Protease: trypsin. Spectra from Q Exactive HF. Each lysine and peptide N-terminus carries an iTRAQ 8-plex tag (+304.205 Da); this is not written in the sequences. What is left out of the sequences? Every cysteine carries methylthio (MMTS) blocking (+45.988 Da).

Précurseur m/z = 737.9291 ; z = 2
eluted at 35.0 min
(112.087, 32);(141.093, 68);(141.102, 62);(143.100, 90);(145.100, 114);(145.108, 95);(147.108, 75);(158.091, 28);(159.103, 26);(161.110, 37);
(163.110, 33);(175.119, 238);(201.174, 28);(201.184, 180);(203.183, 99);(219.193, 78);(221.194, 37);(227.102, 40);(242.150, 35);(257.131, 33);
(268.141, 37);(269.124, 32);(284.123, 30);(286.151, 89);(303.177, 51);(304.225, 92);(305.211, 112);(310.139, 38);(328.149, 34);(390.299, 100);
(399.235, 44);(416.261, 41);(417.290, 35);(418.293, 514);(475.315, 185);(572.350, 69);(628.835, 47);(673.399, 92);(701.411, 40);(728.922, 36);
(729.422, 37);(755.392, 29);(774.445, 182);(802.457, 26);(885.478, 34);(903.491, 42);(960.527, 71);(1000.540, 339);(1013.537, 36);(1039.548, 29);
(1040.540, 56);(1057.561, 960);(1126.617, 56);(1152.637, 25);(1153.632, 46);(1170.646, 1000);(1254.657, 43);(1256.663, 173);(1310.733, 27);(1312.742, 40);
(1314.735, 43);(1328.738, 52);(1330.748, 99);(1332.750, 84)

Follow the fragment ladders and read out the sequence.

With a charge of 2+, the precursor at m/z 737.9291 amounts to 1473.844 Da as a neutral molecule.

y ions, from the C-terminus, starting at water plus a proton (19.018):
y1 175.119: +156.101 = R
y2 303.177: +128.058 = Q
y3 416.261: +113.084 = L/I
y? 572.350: +156.089 = a gap, perhaps R, or G + V
y? 673.399: +101.049 = T
y? 774.445: +101.046 = T
y? 1000.540: +226.095 = a gap, perhaps E + P
y? 1057.561: +57.021 = G
From the final y ion to the whole peptide (MH+): 417.29 = L/I with the terminal +304.21

With a proton (1.007) as the starting point, the b ladder from the N-terminus reads:
b1 418.293: +417.286 = L/I with the terminal +304.21
b2 475.315: +57.022 = G
b4 701.411: +226.096 = a gap, perhaps E + P
b5 802.457: +101.046 = T
b7 960.527: +158.070 = a gap, perhaps A + S, or G + T

Joining the ladders at b 960.527 and y 572.350: 57.02 = G
Joining the ladders at b 960.527 and y 416.261: 99.07 = V

Sequence with mass gaps: LG[226.096 Da]TTGVLQR. I and L are not distinguished.

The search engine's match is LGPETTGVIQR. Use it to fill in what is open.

226.096: PE, 226.095 by calculation
Whole peptide: calculated 1473.846 Da, measured 1473.844.

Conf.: 0.99
Peak annotations: 175.12 -> y1, 303.18 -> y2, 416.26 -> y3, 572.35 -> y5, 673.40 -> y6, 774.45 -> y7, 1000.54 -> y9, 1057.56 -> y10, 418.29 -> b1, 475.32 -> b2, 701.41 -> b4, 802.46 -> b5, 960.53 -> b7, 158.09 -> y1-17, 286.15 -> y2-17, 399.24 -> y3-17, 885.48 -> y8-18, 1039.55 -> y10-18, 1040.54 -> y10-17, 390.30 -> a1, 728.92 -> p-18^2, 729.42 -> p-17^2, 227.10 -> internal-PE, 242.15 -> internal-IQ, 284.12 -> internal-GPE, 310.14 -> internal-PET-18, 328.15 -> internal-PET, 112.09 -> immonium R-17, 305.21 -> cleaved tag